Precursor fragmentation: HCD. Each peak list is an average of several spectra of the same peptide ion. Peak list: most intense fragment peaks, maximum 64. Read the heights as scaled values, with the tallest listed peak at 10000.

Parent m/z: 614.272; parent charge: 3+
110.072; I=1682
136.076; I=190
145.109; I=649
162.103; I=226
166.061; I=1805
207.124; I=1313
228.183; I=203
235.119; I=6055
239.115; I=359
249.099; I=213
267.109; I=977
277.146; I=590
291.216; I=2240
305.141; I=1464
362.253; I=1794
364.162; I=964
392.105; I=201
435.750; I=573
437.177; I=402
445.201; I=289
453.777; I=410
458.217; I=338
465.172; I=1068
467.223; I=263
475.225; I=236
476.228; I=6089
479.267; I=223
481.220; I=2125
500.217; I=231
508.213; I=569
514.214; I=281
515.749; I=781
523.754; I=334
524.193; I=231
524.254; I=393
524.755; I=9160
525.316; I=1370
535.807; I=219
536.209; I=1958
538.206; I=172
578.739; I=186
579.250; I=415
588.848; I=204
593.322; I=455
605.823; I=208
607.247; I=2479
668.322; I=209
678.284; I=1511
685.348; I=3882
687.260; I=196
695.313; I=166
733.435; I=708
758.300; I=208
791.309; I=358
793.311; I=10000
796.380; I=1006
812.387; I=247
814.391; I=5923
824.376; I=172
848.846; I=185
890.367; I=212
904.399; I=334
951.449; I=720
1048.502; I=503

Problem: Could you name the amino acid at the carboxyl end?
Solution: That is lysine (K).

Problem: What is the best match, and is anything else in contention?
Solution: [iTRAQ4plex]-C[Carbamidomethyl]C[Carbamidomethyl]AAADPHEC[Carbamidomethyl]YAK[iTRAQ4plex]
Reliability: very high, 99%

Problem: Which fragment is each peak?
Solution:
793.311: b6
524.755: y7++
476.228: y6++
235.119: internal PH
814.391: y5
685.348: y4
607.247: b4
291.216: y1
536.209: b3
362.253: y2
110.072: imm. H
678.284: b5
305.141: b1
525.316: y3
207.124: internal PH-CO
465.172: b2
796.380: y5-H2O
267.109: internal HE
364.162: internal PHE
515.749: y7-H2O++
951.449: y6
145.109: intact tag
277.146: a1
508.213: a3
1048.502: y7
579.250: a4
437.177: a2
239.115: internal HE-CO
514.214: b8++
467.223: y6-H2O++
524.193: internal PHEC[Carbamidomethyl]
249.099: internal HE-H2O
890.367: b7
668.322: y4-NH3
758.300: internal PHEC[Carbamidomethyl]YA
687.260: internal PHEC[Carbamidomethyl]Y
136.076: imm. Y
578.739: b9++

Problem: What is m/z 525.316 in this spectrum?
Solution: m/z 525.316 represents y3, namely the last 3 residues (YAK), charge 1+.

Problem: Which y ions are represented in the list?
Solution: y1, y2, y3, y4, y5, y6 and y7.